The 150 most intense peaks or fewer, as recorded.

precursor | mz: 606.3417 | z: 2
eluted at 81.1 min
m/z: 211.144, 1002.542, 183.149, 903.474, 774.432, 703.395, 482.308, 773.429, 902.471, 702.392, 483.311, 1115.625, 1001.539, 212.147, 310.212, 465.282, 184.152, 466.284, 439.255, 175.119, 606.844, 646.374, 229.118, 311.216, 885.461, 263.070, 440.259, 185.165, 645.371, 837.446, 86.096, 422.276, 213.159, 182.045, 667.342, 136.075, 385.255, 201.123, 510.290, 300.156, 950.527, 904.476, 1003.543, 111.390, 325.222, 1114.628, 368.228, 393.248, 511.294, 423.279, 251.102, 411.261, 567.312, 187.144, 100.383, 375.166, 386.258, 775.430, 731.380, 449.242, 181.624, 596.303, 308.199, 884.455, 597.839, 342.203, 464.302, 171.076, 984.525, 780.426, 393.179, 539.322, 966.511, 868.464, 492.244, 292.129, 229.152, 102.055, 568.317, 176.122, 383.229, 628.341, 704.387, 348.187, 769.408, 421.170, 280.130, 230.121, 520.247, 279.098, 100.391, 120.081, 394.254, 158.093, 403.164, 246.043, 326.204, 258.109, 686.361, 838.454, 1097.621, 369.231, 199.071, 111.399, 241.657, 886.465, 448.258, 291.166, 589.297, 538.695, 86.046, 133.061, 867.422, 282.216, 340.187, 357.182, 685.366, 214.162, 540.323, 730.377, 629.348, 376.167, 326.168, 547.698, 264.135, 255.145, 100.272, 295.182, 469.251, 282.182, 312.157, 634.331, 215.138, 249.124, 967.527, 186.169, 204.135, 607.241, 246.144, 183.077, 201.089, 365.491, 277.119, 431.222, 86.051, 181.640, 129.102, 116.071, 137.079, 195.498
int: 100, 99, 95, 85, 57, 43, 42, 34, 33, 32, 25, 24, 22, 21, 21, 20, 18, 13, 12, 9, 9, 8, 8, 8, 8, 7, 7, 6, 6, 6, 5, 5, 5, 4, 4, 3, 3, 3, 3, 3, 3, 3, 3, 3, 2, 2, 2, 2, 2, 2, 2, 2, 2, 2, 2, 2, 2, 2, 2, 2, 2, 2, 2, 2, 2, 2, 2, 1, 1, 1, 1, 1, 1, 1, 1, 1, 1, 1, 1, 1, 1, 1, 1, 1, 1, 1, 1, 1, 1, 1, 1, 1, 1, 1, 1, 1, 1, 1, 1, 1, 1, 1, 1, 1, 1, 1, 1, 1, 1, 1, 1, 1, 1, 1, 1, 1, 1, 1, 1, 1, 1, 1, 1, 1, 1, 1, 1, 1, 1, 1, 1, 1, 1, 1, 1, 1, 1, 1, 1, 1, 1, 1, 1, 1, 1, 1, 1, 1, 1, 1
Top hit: PLVEAGYPPLR
Probability correct: 0.99
Molecular formula: C57H90N14O15; Share of listed intensity explained: 56%; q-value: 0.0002; Protein: DEAD-box ATP-dependent RNA helicase 35 (RH35, Q9LU46); Location: 248-258; Cleavage: one end was not made by the enzyme
Peak annotations:
- b2, 211.144
- a2, 183.149
- y4, 482.308
- y7, 773.429
- y8, 902.471
- y6, 702.392
- y4 isotope, 483.311
- y9, 1001.539
- b2 isotope, 212.147
- b3, 310.212
- y4-17, 465.282
- a2 isotope, 184.152
- y4-17 isotope, 466.284
- b4, 439.255
- y1, 175.119
- int. VE, 229.118
- b3 isotope, 311.216
- b4 isotope, 440.259
- int. LV-28, 185.165
- y5, 645.371
- Imm-L/I, 86.096
- int. LV, 213.159
- Imm-Y, 136.075
- y3, 385.255
- int. VE-28, 201.123
- b5, 510.290
- int. VEA, 300.156
- y10, 1114.628
- y3-17, 368.228
- b5 isotope, 511.294
- a4, 411.261
- b6, 567.312
- y3 isotope, 386.258
- int. PPL, 308.199
- y8-18, 884.455
- int. LVE, 342.203
- int. AGY, 292.129
- Imm-E, 102.055
- b6 isotope, 568.317
- y1 isotope, 176.122
- y5-17, 628.341
- int. EAGY, 421.170
- int. VE isotope, 230.121
- y1-17, 158.093
- int. EAG, 258.109
- y3-17 isotope, 369.231
- a3, 282.216
- y6-17, 685.366
- int. LV isotope, 214.162
- b7, 730.377
- y5-17 isotope, 629.348
- int. LV-28 isotope, 186.169
- int. EA-18, 183.077
- int. EA, 201.089
- Imm-Y isotope, 137.079

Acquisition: The sample originates from Arabidopsis thaliana. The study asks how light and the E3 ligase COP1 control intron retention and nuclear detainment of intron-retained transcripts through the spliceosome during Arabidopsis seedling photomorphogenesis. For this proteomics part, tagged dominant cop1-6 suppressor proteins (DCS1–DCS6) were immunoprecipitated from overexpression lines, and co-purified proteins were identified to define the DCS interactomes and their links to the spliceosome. Experimental condition: genotype: DCS2 overexpression (YFP tag); treatment: immunoprecipitation bait DCS2 (YFP tag). The enzyme used for digestion was trypsin. Data were collected with HCD fragmentation on Orbitrap Fusion.